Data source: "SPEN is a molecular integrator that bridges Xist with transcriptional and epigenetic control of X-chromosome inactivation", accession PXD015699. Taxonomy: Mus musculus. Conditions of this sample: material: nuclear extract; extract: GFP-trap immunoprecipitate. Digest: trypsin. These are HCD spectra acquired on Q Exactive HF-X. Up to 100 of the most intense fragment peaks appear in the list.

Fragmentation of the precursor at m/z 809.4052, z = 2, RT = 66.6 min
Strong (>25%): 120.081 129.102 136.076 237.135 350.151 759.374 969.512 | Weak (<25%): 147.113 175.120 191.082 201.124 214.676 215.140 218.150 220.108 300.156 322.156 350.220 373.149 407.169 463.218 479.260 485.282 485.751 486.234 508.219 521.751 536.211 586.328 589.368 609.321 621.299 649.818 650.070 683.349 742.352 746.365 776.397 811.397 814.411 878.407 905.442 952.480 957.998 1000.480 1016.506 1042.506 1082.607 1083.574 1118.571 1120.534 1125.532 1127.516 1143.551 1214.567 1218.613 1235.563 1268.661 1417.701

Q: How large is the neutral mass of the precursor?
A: 1616.796 Da, found by subtracting 1.00728 from the m/z and multiplying the difference by 2.

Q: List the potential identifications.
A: YWGEIPIPSGQTNR
P(correct): 99%

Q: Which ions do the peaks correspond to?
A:
136.076 imm Y
175.120 y1+
300.156 int(GEI)
322.156 a2+
350.151 b2+
373.149 int(WGE)
407.169 b3+
486.234 int(WGEI)
508.219 a4+
536.211 b4+
742.352 y7-NH3+
759.374 y7+
952.480 y9-NH3+
969.512 y9+
1082.607 y10+
1268.661 y12+